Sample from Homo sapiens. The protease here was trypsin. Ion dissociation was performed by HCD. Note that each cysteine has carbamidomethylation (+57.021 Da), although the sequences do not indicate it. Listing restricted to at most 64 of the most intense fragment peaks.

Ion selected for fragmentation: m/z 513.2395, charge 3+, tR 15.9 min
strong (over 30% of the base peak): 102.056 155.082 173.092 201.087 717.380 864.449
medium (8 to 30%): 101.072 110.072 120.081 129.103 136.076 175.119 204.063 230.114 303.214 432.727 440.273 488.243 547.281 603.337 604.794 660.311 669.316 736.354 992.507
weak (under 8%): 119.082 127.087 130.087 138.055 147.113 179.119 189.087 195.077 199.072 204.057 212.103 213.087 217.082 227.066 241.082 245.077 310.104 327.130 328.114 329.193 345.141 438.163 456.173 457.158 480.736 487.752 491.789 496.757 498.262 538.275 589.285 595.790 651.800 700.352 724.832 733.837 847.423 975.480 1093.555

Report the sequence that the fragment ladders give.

The precursor m/z of 513.2395 at charge 3+ translates to a neutral mass of 1536.697 Da.

Reading from the C-terminal end, the y series starts at water plus a proton (19.018):
y1 147.113: +128.095 = K
y2 303.214: +156.101 = R
y3 440.273: +137.059 = H
y4 603.337: +163.064 = Y
y5 717.380: +114.043 = N
y6 864.449: +147.069 = F
y7 992.507: +128.058 = Q
y8 1093.555: +101.048 = T
From the end of the y ladder to the whole peptide (MH+): 444.15 = an open gap

Combined: [444.15 Da]TQFNYHRK. These steps give only the mass of each gap.

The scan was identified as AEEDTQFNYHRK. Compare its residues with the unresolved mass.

AEED accounts for the 444.15 gap (calc. 444.149).
Whole peptide: calculated 1536.696 Da, measured 1536.697.

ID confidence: 0.99
Matched peaks: {"101.072": "immonium Q", "102.056": "immonium E", "110.072": "immonium H", "120.081": "immonium F", "129.103": "y1-18", "130.087": "y1-17", "136.076": "immonium Y", "147.113": "y1", "173.092": "a2", "189.087": "DT-28 internal", "199.072": "DT-18 internal", "201.087": "b2", "212.103": "TQ-18 internal", "217.082": "DT internal", "227.066": "ED-18 internal", "230.114": "TQ internal", "245.077": "ED internal", "303.214": "y2", "327.130": "DTQ-18 internal", "345.141": "DTQ internal", "432.727": "y6^2+", "440.273": "y3", "488.243": "y7-17^2+", "496.757": "y7^2+", "538.275": "y8-18^2+", "547.281": "y8^2+", "595.790": "y9-18^2+", "603.337": "y4", "604.794": "y9^2+", "660.311": "y10-18^2+", "669.316": "y10^2+", "700.352": "y5-17", "717.380": "y5", "724.832": "y11-18^2+", "733.837": "y11^2+", "847.423": "y6-17", "864.449": "y6", "975.480": "y7-17", "992.507": "y7", "1093.555": "y8"}